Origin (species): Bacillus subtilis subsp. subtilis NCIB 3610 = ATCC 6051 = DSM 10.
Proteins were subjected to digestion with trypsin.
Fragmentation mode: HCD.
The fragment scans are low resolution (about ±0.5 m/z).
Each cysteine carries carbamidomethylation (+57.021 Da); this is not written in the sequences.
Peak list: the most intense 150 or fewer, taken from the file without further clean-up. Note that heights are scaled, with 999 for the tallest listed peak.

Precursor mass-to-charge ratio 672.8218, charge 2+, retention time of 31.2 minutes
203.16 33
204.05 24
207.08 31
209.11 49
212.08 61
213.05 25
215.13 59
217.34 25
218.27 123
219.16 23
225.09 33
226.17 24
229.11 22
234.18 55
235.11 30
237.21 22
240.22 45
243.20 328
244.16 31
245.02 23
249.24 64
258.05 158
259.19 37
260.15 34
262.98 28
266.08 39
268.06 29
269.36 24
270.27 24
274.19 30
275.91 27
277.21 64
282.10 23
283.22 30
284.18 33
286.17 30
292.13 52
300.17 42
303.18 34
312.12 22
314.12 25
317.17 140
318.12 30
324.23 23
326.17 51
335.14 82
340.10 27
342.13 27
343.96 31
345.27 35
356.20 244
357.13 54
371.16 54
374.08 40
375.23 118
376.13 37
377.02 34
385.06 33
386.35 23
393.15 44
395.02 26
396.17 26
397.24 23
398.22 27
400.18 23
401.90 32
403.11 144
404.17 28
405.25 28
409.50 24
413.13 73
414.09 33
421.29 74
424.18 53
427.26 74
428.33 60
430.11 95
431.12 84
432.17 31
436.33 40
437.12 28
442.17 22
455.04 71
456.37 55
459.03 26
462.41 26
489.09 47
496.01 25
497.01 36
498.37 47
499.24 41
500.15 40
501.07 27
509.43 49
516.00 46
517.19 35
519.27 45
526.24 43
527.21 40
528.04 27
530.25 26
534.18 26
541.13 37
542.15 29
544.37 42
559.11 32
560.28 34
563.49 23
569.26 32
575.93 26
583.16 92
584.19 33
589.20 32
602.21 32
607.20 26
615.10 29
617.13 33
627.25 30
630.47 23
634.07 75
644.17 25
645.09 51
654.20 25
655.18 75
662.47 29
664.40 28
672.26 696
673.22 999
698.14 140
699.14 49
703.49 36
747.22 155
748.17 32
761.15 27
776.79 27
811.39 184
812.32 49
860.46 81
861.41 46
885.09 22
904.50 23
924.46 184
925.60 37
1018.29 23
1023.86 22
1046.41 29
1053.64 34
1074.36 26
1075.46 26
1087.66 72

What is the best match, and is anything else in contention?
EGAYLIDM(ox)TTSK (confidence 0.99)

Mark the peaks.
y2 = 234.18 | y3 = 335.14 | y4 = 436.33 | y5 = 583.16 | y6 = 698.14 | y7 = 811.39 | y8 = 924.46 | y9 = 1087.66 | b3 = 258.05 | b4 = 421.29 | b5 = 534.18 | b4-H2O = 403.11 | a4 = 393.15 | b4-H2O iso1 = 404.17 | y5 iso1 = 584.19 | y6 iso1 = 699.14 | y7 iso1 = 812.32 | y8 iso1 = 925.60

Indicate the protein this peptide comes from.
Uncharacterized oxidoreductase YkwC (ykwC, O34948), residues 88 to 99.

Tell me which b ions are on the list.
b3, b4 and b5.